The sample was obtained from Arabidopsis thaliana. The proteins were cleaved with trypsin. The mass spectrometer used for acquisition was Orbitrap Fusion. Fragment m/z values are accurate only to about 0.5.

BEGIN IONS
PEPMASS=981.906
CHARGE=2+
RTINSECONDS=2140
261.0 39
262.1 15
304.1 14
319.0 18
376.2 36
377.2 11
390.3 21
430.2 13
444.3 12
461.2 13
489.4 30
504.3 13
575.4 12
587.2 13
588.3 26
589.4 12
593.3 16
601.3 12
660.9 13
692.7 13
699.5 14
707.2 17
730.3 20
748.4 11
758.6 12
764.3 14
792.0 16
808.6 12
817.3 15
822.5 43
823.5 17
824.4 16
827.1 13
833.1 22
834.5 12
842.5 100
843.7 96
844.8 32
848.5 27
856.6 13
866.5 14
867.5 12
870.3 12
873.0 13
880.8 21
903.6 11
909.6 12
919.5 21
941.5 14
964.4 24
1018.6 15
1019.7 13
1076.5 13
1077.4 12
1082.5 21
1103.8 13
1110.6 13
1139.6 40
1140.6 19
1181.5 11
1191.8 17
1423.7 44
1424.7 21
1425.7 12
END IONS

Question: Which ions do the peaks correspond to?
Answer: 261.0 = y2, 376.2 = y3, 489.4 = y4, 588.3 = y5, 822.5 = y7, 1082.5 = y9, 1139.6 = y10, 304.1 = b3, 824.4 = b8, 377.2 = y3 13C, 589.4 = y5 13C, 823.5 = y7 13C, 1140.6 = y10 13C

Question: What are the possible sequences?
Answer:
1. TSDM(+15.99)NGSDGPYSM(+15.99)VLDNK | almost certain

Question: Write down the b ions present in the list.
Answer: b3 and b8.

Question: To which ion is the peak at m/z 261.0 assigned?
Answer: The identity of the m/z 261.0 peak is y2: the last 2 residues (NK), charge 1+.

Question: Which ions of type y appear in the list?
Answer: y2, y3, y4, y5, y7, y9 and y10.

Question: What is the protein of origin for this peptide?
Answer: EP1-like glycoprotein 1 (At1g78820, Q9ZVA1), residues 187 to 204 (shared; other genes: 2).